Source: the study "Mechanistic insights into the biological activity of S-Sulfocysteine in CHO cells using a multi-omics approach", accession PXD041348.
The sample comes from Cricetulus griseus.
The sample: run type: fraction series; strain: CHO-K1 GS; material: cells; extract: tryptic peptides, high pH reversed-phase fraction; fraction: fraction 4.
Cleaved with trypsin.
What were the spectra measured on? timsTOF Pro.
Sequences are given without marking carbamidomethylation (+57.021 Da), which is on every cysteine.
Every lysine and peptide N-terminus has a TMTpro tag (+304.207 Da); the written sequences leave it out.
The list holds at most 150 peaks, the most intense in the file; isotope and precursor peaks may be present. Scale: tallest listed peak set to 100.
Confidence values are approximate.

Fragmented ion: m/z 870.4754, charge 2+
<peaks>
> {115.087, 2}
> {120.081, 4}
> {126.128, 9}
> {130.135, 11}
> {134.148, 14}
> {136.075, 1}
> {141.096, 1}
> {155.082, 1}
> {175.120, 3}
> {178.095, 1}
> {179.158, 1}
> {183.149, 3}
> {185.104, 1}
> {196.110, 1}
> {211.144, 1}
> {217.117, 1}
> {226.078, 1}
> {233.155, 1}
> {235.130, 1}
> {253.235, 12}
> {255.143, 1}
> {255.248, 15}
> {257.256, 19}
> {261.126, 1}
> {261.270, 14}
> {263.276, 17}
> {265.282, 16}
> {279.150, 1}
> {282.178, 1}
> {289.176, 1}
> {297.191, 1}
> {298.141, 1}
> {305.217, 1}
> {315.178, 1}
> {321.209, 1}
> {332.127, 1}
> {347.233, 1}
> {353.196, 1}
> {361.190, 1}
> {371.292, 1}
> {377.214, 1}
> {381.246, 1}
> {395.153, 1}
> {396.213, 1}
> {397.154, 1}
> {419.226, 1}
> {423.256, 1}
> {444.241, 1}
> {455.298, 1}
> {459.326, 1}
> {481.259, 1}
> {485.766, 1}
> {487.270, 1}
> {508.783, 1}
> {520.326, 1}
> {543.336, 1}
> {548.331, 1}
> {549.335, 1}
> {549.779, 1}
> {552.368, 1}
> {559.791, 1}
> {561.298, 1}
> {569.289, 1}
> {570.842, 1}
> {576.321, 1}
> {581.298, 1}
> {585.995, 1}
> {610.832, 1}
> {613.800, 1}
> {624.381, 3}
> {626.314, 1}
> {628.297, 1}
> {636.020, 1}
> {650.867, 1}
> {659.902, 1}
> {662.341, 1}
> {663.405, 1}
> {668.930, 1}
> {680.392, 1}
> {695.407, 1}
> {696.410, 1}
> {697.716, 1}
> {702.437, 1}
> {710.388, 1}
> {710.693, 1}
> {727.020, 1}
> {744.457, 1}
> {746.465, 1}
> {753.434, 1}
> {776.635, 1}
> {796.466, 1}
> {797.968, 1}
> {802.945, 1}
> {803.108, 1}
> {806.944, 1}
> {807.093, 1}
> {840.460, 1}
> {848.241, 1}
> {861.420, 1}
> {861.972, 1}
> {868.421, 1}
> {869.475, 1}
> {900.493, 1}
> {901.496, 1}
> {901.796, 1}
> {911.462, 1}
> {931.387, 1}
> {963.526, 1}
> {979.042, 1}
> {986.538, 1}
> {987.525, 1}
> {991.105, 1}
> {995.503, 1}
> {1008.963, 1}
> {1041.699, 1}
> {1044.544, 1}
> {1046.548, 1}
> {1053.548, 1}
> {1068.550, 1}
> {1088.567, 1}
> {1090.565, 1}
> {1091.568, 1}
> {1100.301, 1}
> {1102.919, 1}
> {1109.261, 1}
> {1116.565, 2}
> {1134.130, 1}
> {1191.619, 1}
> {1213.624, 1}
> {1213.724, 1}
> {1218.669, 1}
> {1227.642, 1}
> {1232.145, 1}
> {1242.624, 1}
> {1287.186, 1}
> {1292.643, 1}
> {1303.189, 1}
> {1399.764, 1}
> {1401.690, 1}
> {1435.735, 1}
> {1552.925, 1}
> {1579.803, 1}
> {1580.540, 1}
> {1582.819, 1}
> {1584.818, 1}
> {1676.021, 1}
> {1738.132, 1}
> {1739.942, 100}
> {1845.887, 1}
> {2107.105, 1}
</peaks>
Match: PFFGFSEPLAAPR (0.90)
Formula: C78[13C]7H123N17[15N]2O20; Theoretical neutral mass: 1738.9367 Da; Explained intensity: 53%; Cleavages seen: 8 of 12; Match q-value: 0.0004; Source protein: Ubiquitin-like modifier-activating enzyme 1 (Uba1, G3IBG3); Species: Cricetulus griseus; Precursor neutral mass: 1738.936 Da; Order taken from the database: P1-F2, L9-P12
What each peak is: {"120.081": "F immonium", "126.128": "reporter", "130.135": "reporter", "134.148": "reporter", "175.120": "y1", "255.143": "y2-NH3", "305.217": "intact tag", "377.214": "y7(2+)", "549.335": "b2", "624.381": "y6", "753.434": "b4", "840.460": "y8", "861.972": "p-NH3(2+)", "900.493": "b5", "901.496": "b5 13C", "987.525": "b6", "1044.544": "y10", "1088.567": "a7", "1116.565": "b7", "1191.619": "y11", "1213.624": "b8", "1739.942": "p"}